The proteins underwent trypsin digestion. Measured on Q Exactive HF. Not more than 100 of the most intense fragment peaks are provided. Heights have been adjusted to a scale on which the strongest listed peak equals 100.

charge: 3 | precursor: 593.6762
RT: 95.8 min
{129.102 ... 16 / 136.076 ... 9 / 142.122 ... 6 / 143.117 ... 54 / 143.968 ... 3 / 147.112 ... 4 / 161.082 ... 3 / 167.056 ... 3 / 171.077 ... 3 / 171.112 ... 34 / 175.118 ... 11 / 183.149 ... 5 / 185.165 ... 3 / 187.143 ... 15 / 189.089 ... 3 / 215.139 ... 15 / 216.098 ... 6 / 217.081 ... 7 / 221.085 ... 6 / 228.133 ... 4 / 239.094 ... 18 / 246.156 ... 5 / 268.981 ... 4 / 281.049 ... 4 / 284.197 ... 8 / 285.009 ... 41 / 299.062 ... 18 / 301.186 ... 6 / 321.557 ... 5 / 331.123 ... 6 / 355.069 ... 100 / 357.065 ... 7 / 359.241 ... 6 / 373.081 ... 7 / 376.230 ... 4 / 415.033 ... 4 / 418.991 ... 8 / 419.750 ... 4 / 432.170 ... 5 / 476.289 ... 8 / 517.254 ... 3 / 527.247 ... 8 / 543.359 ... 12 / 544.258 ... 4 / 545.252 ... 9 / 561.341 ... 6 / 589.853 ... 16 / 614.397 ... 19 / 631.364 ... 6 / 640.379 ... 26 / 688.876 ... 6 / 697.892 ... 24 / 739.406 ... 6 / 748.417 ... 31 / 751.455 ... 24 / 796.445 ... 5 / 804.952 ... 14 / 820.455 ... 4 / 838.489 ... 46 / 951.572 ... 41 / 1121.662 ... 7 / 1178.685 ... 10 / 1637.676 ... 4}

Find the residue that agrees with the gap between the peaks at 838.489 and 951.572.
The match is leucine or isoleucine (L/I): gap 113.083, residue mass 113.084.

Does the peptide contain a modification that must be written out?
No modification to report.

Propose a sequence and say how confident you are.
AVITDTGGILSHAAIIAR
Estimated confidence: 99%

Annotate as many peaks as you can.
y1 175.118, y2 246.156, y3 359.241, y5 543.359, y6 614.397, y7 751.455, y7++ 376.230, y8 838.489, y8++ 419.750, y9 951.572, y9++ 476.289, y11 1121.662, y11++ 561.341, y12 1178.685, y12++ 589.853, y13++ 640.379, y14++ 697.892, y15++ 748.417, y16++ 804.952, b2 171.112, b3 284.197, y13-H2O++ 631.364, y14-H2O++ 688.876, y15-H2O++ 739.406, y16-NH3++ 796.445, a2 143.117, internal IT-CO 187.143, internal TD-CO 189.089, internal IT 215.139, internal TGG 216.098, internal TD 217.081, internal GGI 228.133, internal DTGG 331.123

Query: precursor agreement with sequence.
Referenced to the computed m/z of 593.6756, the error is +1.0 ppm.